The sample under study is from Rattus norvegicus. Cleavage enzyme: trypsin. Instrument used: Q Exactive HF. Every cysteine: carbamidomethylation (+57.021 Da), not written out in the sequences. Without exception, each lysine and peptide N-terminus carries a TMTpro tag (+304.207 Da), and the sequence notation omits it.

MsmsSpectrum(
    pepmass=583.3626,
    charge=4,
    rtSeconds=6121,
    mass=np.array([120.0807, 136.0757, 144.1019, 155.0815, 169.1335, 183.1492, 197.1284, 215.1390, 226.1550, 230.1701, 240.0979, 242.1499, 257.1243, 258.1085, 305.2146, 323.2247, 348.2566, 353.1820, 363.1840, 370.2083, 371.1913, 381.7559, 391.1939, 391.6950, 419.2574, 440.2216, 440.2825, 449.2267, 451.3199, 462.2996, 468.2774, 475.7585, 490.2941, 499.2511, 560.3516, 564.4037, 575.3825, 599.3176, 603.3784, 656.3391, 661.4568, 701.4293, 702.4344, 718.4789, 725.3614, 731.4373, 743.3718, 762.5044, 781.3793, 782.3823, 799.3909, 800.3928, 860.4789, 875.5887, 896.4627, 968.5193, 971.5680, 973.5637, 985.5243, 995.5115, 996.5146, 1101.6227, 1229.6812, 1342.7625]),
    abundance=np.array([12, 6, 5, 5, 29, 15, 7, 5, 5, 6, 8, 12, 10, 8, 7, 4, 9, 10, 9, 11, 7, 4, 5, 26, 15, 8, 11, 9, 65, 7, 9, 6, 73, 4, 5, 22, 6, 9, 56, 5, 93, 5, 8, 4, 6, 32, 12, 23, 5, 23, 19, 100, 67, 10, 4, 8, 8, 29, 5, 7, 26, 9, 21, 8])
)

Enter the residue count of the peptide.
The peptide is 15 residues long.

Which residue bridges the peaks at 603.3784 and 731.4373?
For a gap of 128.0589, the match is glutamine (Q), with residue mass 128.0586.

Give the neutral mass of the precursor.
The neutral mass is 2329.421 Da, from (m/z − 1.00728) × 4.

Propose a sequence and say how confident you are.
  NALQELQQIIITPIK (secure)

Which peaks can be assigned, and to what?
IT-H2O internal: 197.1284
IT internal: 215.1390
QE-H2O internal: 240.0979
LQ internal: 242.1499
QQ internal: 257.1243
QE internal: 258.1085
intact tag: 305.2146
LQE-H2O internal: 353.1820
LQQ internal: 370.2083
LQE internal: 371.1913
y4++: 381.7559
b1: 419.2574
y1: 451.3199
a2: 462.2996
b2: 490.2941
QELQ internal: 499.2511
y2: 564.4037
a3: 575.3825
b3: 603.3784
y3: 661.4568
b4: 731.4373
y4: 762.5044
b5: 860.4789
y5: 875.5887
b6: 973.5637
b7: 1101.6227
b8: 1229.6812
b9: 1342.7625

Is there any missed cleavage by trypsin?
Zero.

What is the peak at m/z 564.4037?
Peak m/z 564.4037 -> y2: the last 2 residues (IK), charge 1+.

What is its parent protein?
Sterile alpha motif domain containing 4B (Samd4b, A0A1W2Q6J6), residues 378 to 392.

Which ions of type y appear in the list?
y1, y2, y3, y4 and y5.